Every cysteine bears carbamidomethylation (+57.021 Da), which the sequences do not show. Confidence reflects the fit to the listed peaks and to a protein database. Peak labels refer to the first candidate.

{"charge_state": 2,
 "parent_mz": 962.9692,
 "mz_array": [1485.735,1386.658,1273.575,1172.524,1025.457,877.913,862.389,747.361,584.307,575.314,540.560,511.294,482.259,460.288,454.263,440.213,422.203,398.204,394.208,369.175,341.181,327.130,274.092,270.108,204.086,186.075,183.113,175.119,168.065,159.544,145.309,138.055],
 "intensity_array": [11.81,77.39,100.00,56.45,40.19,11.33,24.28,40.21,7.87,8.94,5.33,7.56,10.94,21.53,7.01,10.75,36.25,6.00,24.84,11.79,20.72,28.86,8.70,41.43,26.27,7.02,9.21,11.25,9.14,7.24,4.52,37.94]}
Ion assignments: 175.119 is y1, 270.108 is PGD internal, 327.130 is GPGD internal, 369.175 is PGDV internal, 422.203 is b5-H2O, 440.213 is b5, 460.288 is y4, 482.259 is PGDVL internal, 575.314 is y5, 747.361 is y7, 862.389 is y8, 877.913 is y16^2+, 1025.457 is y9, 1172.524 is y10, 1273.575 is y11, 1386.658 is y12, 1485.735 is y13
Possible sequences:
1. IGPGDVLTFYDGDDLTAR (prob. 99%)
Modifications: none; Molecular formula: C85H129N21O30; Precursor mass error: +1.3 ppm; Intensity explained: 74%; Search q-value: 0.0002; Species: Homo sapiens; Observed mass: 1923.924 Da

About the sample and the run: Biological source: Homo sapiens. Conditions of this sample: material: cerebrospinal fluid. Cleavage enzyme: trypsin. Instrument = Q Exactive. Where isotope peaks gave a fragment's charge, it was converted to its singly charged m/z.